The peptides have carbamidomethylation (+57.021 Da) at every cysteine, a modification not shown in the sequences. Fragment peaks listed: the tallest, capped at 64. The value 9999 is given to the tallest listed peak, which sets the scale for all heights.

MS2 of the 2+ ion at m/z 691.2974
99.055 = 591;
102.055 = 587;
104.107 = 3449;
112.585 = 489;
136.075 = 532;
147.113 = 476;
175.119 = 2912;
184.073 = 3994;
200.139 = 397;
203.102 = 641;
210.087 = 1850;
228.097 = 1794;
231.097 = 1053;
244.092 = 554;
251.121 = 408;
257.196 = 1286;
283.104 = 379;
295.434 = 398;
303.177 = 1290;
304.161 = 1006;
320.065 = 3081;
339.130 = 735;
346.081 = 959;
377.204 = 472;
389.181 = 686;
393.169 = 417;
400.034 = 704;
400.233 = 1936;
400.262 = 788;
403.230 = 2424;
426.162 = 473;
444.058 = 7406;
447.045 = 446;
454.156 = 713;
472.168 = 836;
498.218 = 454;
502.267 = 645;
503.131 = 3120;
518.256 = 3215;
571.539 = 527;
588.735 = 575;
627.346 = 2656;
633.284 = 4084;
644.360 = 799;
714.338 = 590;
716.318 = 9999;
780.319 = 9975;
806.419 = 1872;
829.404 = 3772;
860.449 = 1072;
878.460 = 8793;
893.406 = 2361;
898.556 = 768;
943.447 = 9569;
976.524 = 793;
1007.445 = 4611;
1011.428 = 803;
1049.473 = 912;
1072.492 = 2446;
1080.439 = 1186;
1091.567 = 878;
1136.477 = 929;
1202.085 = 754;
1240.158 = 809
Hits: {"GSTENIM[+15.9949]DDVER": "99%"}
Calculated monoisotopic mass: 1380.5827 Da; Mass error: -1.8 ppm; Share of listed intensity explained: 48%; Backbone bonds with an ion: 8 of 11; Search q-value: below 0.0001; Measured neutral mass: 1380.580 Da
Matched peaks: 175.119 is y1, 304.161 is y2, 403.230 is y3, 518.256 is y4, 633.284 is y5, 780.319 is y6, 893.406 is y7, 1007.445 is y8, 716.318 is y6-CH4SO, 829.404 is y7-CH4SO, 943.447 is y8-CH4SO, 1072.492 is y9-CH4SO, 228.097 is b3-H2O, 472.168 is b5-NH3, 102.055 is E immonium

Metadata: Material from Schistosoma mansoni was analysed. Dissected worm fragments were sonicated, denatured with RapiGest, reduced, alkylated and trypsin-digested; 700 ng of peptides per run were separated over a 90 min gradient on a Q Exactive HF in positive mode with Top16 DDA. Sample conditions: material: esophageal fragment of adult worm; time: adult, 45 days after mouse infection. Proteins were cut into peptides with trypsin. The experiment used Q Exactive HF as its mass spectrometer.